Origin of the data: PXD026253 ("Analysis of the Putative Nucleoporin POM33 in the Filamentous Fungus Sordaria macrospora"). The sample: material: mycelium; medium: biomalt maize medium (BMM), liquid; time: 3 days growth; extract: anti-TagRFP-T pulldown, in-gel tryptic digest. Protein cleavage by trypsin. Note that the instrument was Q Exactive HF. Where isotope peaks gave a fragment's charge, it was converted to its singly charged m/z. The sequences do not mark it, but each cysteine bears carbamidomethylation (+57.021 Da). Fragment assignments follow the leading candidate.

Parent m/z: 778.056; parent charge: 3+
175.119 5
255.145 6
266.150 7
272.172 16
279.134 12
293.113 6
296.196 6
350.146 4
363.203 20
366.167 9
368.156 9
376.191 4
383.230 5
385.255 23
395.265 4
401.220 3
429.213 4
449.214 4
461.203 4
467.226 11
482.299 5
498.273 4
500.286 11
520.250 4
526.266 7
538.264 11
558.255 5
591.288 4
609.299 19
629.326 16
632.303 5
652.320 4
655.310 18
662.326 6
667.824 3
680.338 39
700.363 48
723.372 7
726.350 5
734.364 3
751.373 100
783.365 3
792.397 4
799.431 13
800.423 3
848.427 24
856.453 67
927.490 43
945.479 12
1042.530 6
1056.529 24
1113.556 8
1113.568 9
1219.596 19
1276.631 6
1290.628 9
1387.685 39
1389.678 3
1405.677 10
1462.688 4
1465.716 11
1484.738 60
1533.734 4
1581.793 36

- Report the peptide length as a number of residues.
  23 residues in total.

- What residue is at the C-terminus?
  R, arginine.

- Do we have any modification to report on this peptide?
  No, none.

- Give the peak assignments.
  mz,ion
175.119,y1
255.145,y2-NH3
266.150,internal APP
272.172,y2
293.113,internal YE
350.146,b3-H2O
363.203,internal APPP
368.156,b3
376.191,b8++
385.255,y3
429.213,internal PPAY
449.214,b4-H2O
461.203,internal PAYE
467.226,b4
500.286,y4
520.250,b5-H2O
526.266,internal PPPAY
538.264,b5
558.255,internal PPAYE
591.288,b6-H2O
609.299,b6
629.326,y5
655.310,internal PPPAYE
662.326,b7-H2O
680.338,b7
700.363,y6
734.364,y14-NH3++
751.373,b8
799.431,y7
848.427,b9
856.453,y8
927.490,y9
945.479,b10
1042.530,b11
1056.529,y10
1113.568,b12
1219.596,y11
1276.631,b13
1290.628,y12
1387.685,y13
1405.677,b14
1484.738,y14
1533.734,b16
1581.793,y15

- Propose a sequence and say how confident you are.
  ETHVAAAAPPPAYEAGVAEDLPR, 99%